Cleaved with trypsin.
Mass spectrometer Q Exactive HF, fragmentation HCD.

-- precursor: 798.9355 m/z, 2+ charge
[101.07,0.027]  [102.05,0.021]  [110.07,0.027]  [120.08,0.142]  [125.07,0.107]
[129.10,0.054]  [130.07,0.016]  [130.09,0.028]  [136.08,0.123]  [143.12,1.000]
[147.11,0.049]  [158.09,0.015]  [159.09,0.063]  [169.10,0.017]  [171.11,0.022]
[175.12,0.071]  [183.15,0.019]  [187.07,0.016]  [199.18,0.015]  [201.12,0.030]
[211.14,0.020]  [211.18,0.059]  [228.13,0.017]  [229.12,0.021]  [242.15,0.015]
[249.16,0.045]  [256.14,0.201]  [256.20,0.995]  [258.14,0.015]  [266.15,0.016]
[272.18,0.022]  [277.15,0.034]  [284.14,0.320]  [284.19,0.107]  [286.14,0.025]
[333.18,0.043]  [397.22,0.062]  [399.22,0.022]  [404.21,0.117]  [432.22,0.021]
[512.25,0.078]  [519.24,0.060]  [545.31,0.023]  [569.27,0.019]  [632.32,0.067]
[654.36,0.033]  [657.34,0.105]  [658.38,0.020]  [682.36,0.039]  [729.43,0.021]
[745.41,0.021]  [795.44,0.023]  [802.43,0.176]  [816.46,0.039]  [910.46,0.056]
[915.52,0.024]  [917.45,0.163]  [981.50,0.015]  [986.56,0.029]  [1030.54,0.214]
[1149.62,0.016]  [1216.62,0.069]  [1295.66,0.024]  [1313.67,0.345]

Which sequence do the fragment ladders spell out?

The precursor ion at m/z 798.9355 carries charge 2+, so its neutral mass is 1595.856 Da.

The y series goes from the C-terminus, and its starting value is water plus a proton (19.018):
y1 147.11: +128.09 = K
y 333.18: +186.07 = maybe W, or A + D, or E + G; order not shown
y 404.21: +71.03 = A
y 519.24: +115.03 = D
y 632.32: +113.08 = L/I
y 745.41: +113.09 = L/I
y 802.43: +57.02 = G
y 917.45: +115.02 = D
y 1030.54: +113.09 = L/I
y 1216.62: +186.08 = W
y 1313.67: +97.05 = P
From the last y ion up to MH+: 283.19 = a gap (residues unknown)

b series, read from the N-terminus, beginning at a proton (1.007):
b1 171.11: +170.10 = L/I with the terminal +57.02
b2 284.19: +113.08 = L/I
b 795.44: +511.25 = a gap (residues unknown)

These singly charged ions give only part of the sequence: (cam)-LLPWLDGLLDA[186.07]K. L = Leu or Ile.

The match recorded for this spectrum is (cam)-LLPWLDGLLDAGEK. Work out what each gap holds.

186.07 = GE (calculated 186.064)
Whole peptide: calculated 1595.856 Da, measured 1595.856.

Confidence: 0.85
Annotated peaks:
- Imm-E, 102.05
- y_1-H2O, 129.10
- y_1-NH3, 130.09
- a_1, 143.12
- y_1, 147.11
- Imm-W, 159.09
- b_1, 171.11
- internal LP-CO, 183.15
- internal DA, 187.07
- internal LD-CO, 201.12
- internal LP, 211.14
- internal LD, 229.12
- internal PW-CO, 256.14
- a_2, 256.20
- y_2-H2O, 258.14
- internal PW, 284.14
- b_2, 284.19
- internal LDG, 286.14
- y_3, 333.18
- internal LPW, 397.22
- internal LDGL, 399.22
- y_4, 404.21
- internal PWLD, 512.25
- y_5, 519.24
- internal PWLDG, 569.27
- y_6, 632.32
- y_12++, 657.34
- internal PWLDGL, 682.36
- y_7, 745.41
- b_6, 795.44
- y_8, 802.43
- y_9, 917.45
- y_10, 1030.54
- y_11, 1216.62
- y_12-H2O, 1295.66
- y_12, 1313.67